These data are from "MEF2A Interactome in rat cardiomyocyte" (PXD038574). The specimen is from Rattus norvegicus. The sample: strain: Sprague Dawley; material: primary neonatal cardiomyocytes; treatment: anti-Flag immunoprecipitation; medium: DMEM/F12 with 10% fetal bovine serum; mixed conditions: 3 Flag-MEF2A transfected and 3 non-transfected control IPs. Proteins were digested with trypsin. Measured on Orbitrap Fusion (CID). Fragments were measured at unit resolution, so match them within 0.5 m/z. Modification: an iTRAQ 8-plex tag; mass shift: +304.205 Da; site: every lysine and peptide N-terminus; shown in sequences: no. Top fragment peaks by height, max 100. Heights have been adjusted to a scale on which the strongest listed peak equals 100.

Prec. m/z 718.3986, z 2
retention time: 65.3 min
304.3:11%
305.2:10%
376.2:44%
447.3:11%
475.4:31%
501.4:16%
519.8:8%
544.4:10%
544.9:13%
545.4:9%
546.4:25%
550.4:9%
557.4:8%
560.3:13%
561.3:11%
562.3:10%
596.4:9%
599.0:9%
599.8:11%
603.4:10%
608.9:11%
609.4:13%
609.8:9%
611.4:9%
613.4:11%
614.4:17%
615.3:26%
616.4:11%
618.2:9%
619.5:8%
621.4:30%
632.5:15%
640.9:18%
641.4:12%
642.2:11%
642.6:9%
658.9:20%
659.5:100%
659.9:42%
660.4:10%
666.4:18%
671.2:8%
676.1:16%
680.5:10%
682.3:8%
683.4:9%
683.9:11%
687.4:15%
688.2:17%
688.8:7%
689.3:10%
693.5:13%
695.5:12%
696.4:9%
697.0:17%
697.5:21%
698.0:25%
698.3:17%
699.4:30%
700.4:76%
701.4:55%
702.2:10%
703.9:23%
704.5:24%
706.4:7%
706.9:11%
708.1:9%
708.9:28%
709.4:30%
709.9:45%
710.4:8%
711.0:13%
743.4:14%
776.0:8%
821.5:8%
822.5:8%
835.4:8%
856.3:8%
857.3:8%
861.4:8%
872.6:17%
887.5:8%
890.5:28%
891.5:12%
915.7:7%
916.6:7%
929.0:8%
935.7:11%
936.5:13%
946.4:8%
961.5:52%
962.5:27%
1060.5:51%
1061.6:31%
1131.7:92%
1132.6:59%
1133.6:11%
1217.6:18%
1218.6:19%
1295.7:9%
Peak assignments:
501.4  y4+
615.3  y5+
743.4  y6+
890.5  y7+
961.5  y8+
1060.5  y9+
376.2  b1+
475.4  b2+
546.4  b3+
693.5  b4+
821.5  b5+
447.3  a2+
709.4  p-H2O++
616.4  y5+ 13C
891.5  y7+ 13C
962.5  y8+ 13C
1061.6  y9+ 13C
Call: AVAFQNPQTR, confident
PTMs: only the fixed ones | Monoisotopic mass: 1434.7886 Da | Mass error: -4.2 ppm | Bond coverage: 6 of 9 | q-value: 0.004 | Species: Rattus norvegicus